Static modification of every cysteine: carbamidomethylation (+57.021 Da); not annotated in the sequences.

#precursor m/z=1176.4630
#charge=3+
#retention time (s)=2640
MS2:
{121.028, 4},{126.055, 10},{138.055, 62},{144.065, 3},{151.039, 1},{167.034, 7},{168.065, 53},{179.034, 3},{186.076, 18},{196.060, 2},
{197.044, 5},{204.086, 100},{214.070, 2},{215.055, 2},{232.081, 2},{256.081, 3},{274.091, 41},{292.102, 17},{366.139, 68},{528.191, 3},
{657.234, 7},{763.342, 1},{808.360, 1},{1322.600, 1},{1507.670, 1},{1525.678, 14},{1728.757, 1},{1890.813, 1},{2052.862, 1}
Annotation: -
Proposed sequence: not identified

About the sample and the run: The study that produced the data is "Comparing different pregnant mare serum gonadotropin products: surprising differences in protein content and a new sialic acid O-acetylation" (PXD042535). The sample is from Equus caballus. The study compares the protein composition and the site-specific N-glycosylation of four commercial pregnant mare serum gonadotropin (equine chorionic gonadotropin) products by proteomics. Each product is one run, analysed for protein identification and glycopeptides. enzyme=trypsin. Acquired on Q Exactive.